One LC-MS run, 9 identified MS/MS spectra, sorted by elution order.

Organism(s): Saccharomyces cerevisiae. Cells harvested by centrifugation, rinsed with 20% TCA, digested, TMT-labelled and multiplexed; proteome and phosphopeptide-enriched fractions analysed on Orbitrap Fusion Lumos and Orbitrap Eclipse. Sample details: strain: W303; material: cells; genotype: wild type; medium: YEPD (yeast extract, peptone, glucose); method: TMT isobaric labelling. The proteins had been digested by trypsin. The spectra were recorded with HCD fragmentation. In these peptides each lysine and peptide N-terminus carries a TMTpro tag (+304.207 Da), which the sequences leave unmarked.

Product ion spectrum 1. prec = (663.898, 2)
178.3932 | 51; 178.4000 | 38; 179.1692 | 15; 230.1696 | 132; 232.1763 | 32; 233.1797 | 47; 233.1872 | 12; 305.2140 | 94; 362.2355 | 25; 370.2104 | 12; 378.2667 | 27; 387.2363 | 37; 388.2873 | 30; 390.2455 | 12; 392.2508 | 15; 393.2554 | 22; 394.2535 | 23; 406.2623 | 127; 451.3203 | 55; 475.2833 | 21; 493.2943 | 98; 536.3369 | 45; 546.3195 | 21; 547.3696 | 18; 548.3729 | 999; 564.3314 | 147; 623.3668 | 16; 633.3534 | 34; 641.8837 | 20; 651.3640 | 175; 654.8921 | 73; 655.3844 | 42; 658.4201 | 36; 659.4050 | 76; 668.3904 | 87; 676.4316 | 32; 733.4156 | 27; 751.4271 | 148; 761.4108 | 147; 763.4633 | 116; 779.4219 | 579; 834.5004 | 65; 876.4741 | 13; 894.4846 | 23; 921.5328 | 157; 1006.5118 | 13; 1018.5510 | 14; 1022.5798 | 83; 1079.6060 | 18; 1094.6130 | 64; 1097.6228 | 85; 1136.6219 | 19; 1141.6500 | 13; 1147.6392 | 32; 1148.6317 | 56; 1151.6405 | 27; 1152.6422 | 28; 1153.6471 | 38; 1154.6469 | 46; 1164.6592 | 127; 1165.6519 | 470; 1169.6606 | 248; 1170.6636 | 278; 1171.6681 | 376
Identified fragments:
y1 +K 451.3203
y2 +P 548.3729
y3 +Q 676.4316
y4 +S 763.4633
y5 +A 834.5004
y6 +S 921.5328
b1 +T 406.2623
b2 +S 493.2943
b3 +A 564.3314
b4 +S 651.3640
b5 +Q 779.4219
b6 +P 876.4741
y3-H2O 658.4201
y3-NH3 659.4050
b2-H2O 475.2833
b3-H2O 546.3195
b4-H2O 633.3534
b5-H2O 761.4108
a1 378.2667
a3 536.3369
a4 623.3668
a5 751.4271
prec-H2O²⁺ 654.8921
prec-NH3²⁺ 655.3844
whole tag 305.2140
Peptide call: TSASQPK [0.99]

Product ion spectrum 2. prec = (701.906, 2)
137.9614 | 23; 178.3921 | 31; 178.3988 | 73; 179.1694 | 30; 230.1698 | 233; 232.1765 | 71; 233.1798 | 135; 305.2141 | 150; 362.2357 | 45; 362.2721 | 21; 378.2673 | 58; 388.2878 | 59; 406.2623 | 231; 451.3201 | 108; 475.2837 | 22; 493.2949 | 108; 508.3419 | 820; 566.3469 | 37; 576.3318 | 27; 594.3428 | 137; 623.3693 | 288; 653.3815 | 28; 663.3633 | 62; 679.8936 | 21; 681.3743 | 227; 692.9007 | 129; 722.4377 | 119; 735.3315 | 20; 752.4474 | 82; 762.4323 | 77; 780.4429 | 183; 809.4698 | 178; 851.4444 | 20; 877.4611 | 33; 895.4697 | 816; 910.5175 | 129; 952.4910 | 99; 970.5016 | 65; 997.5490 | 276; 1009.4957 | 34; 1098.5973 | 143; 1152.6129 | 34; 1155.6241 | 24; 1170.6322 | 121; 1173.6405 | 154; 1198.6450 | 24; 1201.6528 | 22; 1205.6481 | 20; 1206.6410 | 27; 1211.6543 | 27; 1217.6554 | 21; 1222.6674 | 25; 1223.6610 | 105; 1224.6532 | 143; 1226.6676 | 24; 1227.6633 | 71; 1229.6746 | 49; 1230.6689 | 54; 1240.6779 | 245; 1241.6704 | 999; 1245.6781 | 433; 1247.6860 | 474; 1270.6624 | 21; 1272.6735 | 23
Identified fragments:
y1 +K 451.3201
y2 +G 508.3419
y3 +D 623.3693
y4 +V 722.4377
y5 +S 809.4698
y6 +T 910.5175
y7 +S 997.5490
b1 +T 406.2623
b2 +S 493.2949
b3 +T 594.3428
b4 +S 681.3743
b5 +V 780.4429
b6 +D 895.4697
b7 +G 952.4910
b2-H2O 475.2837
b3-H2O 576.3318
b4-H2O 663.3633
b5-H2O 762.4323
b6-H2O 877.4611
a1 378.2673
a3 566.3469
a4 653.3815
a5 752.4474
prec-H2O²⁺ 692.9007
whole tag 305.2141
Peptide call: TSTSVDGK [0.99]

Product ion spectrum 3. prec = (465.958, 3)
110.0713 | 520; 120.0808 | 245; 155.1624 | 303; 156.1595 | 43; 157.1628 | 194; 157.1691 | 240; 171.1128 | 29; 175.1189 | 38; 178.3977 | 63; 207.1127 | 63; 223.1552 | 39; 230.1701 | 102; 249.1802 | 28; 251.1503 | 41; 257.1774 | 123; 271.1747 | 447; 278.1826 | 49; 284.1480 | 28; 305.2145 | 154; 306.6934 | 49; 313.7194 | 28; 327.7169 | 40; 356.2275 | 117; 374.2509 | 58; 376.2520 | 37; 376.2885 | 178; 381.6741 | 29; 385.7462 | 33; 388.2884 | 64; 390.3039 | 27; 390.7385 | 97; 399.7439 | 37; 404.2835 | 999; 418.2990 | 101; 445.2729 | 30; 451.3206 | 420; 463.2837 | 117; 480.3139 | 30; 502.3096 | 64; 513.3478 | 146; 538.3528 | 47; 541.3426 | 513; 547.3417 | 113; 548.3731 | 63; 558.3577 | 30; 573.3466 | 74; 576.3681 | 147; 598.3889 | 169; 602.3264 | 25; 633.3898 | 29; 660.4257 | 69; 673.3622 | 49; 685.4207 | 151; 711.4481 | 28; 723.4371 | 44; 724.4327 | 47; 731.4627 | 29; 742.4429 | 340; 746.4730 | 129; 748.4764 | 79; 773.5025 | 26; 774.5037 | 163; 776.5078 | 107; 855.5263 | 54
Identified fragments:
y1 +K 451.3206
y2 +F 598.3889
y3 +S 685.4207
y4 +G 742.4429
y5 +L 855.5263
b1 +V 404.2835
b2 +H 541.3426
b2²⁺ 271.1747
b3²⁺ +L 327.7169
b4 +G 711.4481
b4²⁺ 356.2275
b5²⁺ +S 399.7439
y4-H2O 724.4327
b5-H2O²⁺ 390.7385
a1 376.2885
a2 513.3478
internal LG 171.1128
internal HL-CO 223.1552
internal HL 251.1503
H immonium 110.0713
F immonium 120.0808
whole tag 305.2145
Peptide call: VHLGSFK [0.99]

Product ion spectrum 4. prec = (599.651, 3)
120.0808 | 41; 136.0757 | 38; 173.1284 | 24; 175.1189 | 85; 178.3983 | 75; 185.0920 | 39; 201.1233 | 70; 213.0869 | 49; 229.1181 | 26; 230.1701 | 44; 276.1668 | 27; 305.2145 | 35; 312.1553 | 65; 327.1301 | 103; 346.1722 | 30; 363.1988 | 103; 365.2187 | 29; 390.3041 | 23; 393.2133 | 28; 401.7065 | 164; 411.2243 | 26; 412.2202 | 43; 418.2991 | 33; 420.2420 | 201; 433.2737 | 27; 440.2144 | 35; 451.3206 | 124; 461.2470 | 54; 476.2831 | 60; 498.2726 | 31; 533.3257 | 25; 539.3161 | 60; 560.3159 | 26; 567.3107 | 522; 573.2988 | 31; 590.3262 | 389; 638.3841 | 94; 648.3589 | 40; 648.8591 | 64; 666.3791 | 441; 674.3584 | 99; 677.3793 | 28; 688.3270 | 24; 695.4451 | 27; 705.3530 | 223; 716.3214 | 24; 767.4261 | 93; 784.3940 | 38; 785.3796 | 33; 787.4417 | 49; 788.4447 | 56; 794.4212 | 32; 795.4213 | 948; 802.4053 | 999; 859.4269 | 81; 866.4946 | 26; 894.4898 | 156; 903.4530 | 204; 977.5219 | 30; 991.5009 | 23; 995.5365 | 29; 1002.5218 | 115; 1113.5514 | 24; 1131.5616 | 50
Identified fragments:
y1 +R 175.1189
y2 +T 276.1668
y3 +S 363.1988
y4 +I 476.2831
y5 +N 590.3262
y6 +D 705.3530
y7 +P 802.4053
y7²⁺ 401.7065
y8 +T 903.4530
y9 +V 1002.5218
y10 +E 1131.5616
b1 +D 420.2420
b2 +F 567.3107
b3 +V 666.3791
b4 +E 795.4213
b5 +V 894.4898
b6 +T 995.5365
y3-NH3 346.1722
y5-NH3 573.2988
y6-NH3 688.3270
y7-H2O 784.3940
y7-NH3 785.3796
y10-H2O 1113.5514
b6-H2O 977.5219
a2 539.3161
a3 638.3841
a4 767.4261
a5 866.4946
internal VT-CO 173.1284
internal PD-CO 185.0920
internal VT 201.1233
internal PD 213.0869
internal VE 229.1181
internal PDN 327.1301
internal PDNI 440.2144
F immonium 120.0808
whole tag 305.2145
Peptide call: DFVEVTPDNISTR [0.99]

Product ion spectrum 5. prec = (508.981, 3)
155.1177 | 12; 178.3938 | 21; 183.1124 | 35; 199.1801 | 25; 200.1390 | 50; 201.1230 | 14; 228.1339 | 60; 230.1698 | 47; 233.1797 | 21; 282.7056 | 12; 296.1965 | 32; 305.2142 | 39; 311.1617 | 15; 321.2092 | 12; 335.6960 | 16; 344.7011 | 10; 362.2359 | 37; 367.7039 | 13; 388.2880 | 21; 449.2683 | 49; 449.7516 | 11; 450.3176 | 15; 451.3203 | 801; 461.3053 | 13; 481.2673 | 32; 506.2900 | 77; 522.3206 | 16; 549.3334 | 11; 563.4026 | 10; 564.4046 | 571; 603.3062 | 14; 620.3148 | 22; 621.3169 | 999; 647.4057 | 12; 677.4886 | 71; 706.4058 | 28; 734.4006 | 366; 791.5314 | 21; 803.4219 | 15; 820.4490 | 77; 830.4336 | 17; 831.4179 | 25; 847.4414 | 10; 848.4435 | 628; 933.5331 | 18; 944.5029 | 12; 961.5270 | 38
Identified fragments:
y1 +K 451.3203
y2 +L 564.4046
y2²⁺ 282.7056
y3 +L 677.4886
y4 +N 791.5314
b1 +G 362.2359
b2 +S 449.2683
b3 +G 506.2900
b4 +D 621.3169
b5 +L 734.4006
b6 +N 848.4435
b7 +L 961.5270
b4-H2O 603.3062
b6-H2O 830.4336
b6-NH3 831.4179
b7-NH3 944.5029
a5 706.4058
a6 820.4490
a7 933.5331
internal LN-CO 200.1390
internal LN 228.1339
whole tag 305.2142
Peptide call: GSGDLNLLK [0.99]

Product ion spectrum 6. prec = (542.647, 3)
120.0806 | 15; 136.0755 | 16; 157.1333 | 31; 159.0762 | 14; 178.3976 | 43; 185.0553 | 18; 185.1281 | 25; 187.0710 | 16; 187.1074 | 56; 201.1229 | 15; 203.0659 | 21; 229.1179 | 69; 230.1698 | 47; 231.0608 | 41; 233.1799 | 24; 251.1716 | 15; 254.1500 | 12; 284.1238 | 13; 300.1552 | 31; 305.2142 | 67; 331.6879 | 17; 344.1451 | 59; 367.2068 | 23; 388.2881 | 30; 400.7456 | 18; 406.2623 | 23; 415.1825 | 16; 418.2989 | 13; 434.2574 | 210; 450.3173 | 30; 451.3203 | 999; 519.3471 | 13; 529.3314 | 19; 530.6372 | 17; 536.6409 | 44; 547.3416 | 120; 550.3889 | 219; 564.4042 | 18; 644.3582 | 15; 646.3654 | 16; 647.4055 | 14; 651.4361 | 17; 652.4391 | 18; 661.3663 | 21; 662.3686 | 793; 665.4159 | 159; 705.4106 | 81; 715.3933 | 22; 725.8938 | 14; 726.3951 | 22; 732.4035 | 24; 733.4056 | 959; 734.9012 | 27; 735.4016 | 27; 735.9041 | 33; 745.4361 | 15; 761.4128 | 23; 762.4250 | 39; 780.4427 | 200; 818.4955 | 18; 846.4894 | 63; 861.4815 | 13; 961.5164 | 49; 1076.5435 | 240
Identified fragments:
y1 +K 451.3203
y2 +V 550.3889
y3 +D 665.4159
y4 +D 780.4427
b1 +E 434.2574
b2 +I 547.3416
b3 +D 662.3686
b4 +A 733.4056
b5 +L 846.4894
b6 +D 961.5164
b7 +D 1076.5435
y3-H2O 647.4055
y4-H2O 762.4250
b2-H2O 529.3314
b3-H2O 644.3582
b4-H2O 715.3933
a1 406.2623
a2 519.3471
a4 705.4106
a5 818.4955
prec-H2O³⁺ 536.6409
internal AL-CO 157.1333
internal DA-CO 159.0762
internal AL 185.1281
internal DA 187.0710
internal ID-CO 201.1229
internal DD-CO 203.0659
internal ID 229.1179
internal DD 231.0608
internal IDA 300.1552
internal LDD 344.1451
internal DALD 415.1825
whole tag 305.2142
Peptide call: EIDALDDVK [0.99]

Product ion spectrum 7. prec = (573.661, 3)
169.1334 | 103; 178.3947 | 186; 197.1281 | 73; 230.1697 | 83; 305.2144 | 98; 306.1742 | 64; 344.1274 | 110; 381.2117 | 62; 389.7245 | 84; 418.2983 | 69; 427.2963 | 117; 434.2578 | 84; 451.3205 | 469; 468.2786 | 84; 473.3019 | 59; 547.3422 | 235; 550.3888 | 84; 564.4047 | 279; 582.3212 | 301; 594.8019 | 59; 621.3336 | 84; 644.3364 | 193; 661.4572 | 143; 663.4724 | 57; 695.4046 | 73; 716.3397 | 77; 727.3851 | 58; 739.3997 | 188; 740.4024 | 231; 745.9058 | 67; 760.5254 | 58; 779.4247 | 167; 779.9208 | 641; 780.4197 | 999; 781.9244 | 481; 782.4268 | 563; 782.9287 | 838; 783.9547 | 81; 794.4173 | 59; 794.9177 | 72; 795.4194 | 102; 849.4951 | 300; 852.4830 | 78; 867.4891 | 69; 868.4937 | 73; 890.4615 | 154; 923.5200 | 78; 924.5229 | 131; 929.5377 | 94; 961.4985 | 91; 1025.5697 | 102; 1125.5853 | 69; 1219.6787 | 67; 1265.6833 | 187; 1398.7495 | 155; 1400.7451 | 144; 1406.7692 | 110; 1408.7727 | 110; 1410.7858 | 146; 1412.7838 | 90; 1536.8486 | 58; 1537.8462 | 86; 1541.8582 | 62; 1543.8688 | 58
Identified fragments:
y4²⁺ 306.1742
y6 +GA 739.3997
y7 +I 852.4830
y8 +A 923.5200
b1 +Y 468.2786
b2 +N 582.3212
b3 +L 695.4046
b5 +TA 867.4891
b4-NH3 779.4247
whole tag 305.2144
b5+i 868.4937
Peptide call: YNLTAIGAHIWR [0.90]

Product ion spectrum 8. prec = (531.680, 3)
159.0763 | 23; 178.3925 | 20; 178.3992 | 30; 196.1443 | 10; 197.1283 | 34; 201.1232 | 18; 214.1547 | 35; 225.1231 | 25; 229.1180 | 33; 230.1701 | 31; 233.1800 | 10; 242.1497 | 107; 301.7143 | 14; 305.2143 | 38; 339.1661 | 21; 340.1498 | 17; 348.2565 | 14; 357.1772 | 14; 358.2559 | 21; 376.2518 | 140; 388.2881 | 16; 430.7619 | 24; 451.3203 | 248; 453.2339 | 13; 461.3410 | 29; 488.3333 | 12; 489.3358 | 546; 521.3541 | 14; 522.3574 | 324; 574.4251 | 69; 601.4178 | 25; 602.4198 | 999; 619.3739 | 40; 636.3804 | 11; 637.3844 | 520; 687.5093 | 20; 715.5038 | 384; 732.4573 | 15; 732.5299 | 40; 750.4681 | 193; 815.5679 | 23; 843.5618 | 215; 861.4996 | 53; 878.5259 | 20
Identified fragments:
y1 +K 451.3203
y2 +A 522.3574
y3 +D 637.3844
y4 +I 750.4681
y5 +Q 878.5259
b1 +A 376.2518
b2 +L 489.3358
b3 +I 602.4198
b4 +L 715.5038
b5 +Q 843.5618
y3-H2O 619.3739
y4-H2O 732.4573
y5-NH3 861.4996
y5-H2O²⁺ 430.7619
a1 348.2565
a2 461.3410
a3 574.4251
a4 687.5093
a5 815.5679
internal ID-CO 201.1232
internal LQ-CO 214.1547
internal ID 229.1180
internal LQ 242.1497
internal QID 357.1772
whole tag 305.2143
Peptide call: ALILQIDAK [0.99]

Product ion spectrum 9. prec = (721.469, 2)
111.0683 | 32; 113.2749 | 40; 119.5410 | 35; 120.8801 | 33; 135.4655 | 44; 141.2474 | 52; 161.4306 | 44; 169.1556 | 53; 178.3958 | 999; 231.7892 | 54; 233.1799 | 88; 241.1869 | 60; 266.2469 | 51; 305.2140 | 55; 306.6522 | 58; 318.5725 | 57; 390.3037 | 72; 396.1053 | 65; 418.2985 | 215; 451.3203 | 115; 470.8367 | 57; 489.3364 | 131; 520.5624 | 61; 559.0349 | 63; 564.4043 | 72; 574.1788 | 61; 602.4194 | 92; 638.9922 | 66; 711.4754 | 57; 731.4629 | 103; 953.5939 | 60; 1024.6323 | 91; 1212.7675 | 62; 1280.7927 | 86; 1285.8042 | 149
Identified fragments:
y1 +K 451.3203
y2 +I 564.4043
y3 +F 711.4754
y5 +IE 953.5939
y6 +A 1024.6323
b1 +I 418.2985
b2 +A 489.3364
b3 +I 602.4194
b4 +E 731.4629
a1 390.3037
whole tag 305.2140
Peptide call: IAIEFIK [0.99]